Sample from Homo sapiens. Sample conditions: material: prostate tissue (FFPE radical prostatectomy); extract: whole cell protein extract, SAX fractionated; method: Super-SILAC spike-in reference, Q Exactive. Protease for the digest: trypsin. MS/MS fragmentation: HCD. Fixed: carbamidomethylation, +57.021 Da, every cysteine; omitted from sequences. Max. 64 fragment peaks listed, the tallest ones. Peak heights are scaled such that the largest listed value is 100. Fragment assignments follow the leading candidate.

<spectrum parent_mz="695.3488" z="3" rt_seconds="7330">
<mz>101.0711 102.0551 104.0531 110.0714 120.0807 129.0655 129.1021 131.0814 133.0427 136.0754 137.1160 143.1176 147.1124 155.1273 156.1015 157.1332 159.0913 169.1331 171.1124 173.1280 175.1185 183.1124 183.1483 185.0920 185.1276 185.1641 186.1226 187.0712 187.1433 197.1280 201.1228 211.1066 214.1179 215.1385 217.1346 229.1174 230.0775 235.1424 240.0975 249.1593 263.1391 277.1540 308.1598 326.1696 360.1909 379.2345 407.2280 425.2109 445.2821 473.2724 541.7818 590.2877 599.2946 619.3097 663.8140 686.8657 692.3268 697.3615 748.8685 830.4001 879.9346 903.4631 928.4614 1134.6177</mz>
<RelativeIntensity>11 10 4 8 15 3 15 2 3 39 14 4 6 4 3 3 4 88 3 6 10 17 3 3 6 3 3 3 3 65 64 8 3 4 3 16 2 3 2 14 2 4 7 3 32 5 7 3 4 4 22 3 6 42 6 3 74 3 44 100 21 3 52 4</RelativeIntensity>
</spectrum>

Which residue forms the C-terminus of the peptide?
R = arginine.

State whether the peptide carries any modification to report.
No, none.

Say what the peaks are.
m/z 175.12: y1
m/z 425.21: y3
m/z 541.78: y9^2
m/z 599.29: y10^2
m/z 663.81: y11^2
m/z 692.33: y12^2
m/z 748.87: y13^2
m/z 879.93: y15^2
m/z 928.46: y16^2
m/z 619.31: y16^3
m/z 229.12: b2
m/z 326.17: b3
m/z 590.29: y10-18^2
m/z 211.11: b2-18
m/z 308.16: b3-18
m/z 407.23: b4-18
m/z 102.06: a1
m/z 201.12: a2
m/z 143.12: internal-IG-28
m/z 157.13: internal-IA-28
m/z 169.13: internal-VP-28
m/z 171.11: internal-IG
m/z 185.13: internal-IA
m/z 187.07: internal-GE
m/z 187.14: internal-TI-28
m/z 197.13: internal-VP
m/z 215.14: internal-TI
m/z 235.14: internal-VY-28
m/z 249.16: internal-YI-28
m/z 263.14: internal-VY
m/z 277.15: internal-YI
m/z 360.19: internal-PVY
m/z 473.27: internal-PVYI
m/z 136.08: immonium Y

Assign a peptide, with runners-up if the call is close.
EVPVYIGEDSTIARESYR
Assignment confidence: 0.99
Competing matches: none in contention